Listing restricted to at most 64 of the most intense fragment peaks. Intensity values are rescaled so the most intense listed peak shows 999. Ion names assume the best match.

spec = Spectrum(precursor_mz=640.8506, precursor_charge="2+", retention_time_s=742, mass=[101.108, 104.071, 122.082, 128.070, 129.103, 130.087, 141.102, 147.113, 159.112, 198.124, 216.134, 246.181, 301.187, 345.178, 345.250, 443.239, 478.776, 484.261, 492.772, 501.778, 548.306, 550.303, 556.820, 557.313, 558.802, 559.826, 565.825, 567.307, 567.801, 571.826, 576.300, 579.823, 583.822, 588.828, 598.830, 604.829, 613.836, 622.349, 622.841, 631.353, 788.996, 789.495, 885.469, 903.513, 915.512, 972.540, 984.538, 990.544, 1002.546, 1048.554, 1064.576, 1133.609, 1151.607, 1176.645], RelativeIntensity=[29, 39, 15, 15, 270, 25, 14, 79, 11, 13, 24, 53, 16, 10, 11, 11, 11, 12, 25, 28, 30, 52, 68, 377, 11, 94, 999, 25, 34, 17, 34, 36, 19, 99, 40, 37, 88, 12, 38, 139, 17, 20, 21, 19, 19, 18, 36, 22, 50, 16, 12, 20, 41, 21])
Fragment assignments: 147.11 y1 | 246.18 y2 | 345.25 y3 | 903.51 y8 | 990.54 y9 | 567.80 b9++ | 129.10 y1-H2O | 130.09 y1-NH3 | 972.54 y9-H2O | 101.11 imm. K
Rank 1: K[Hex]SEEATKVVK (0.25) or KSEEATK[Hex]VVK (0.10)
The peaks do not settle the modification site.

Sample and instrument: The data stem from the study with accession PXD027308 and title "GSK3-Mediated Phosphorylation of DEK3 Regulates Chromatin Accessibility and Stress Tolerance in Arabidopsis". Sample source (organism): Arabidopsis thaliana. Experimental condition: material: seedling nuclei; time: 10 days old; genotype: DEK3 T313D-GFP (phospho-mimic); treatment: GFP immunoprecipitation; extract: anti-GFP pull-down of cross-linked nuclear extract. Proteins were proteolysed with trypsin. Which instrument and fragmentation? Q Exactive and HCD.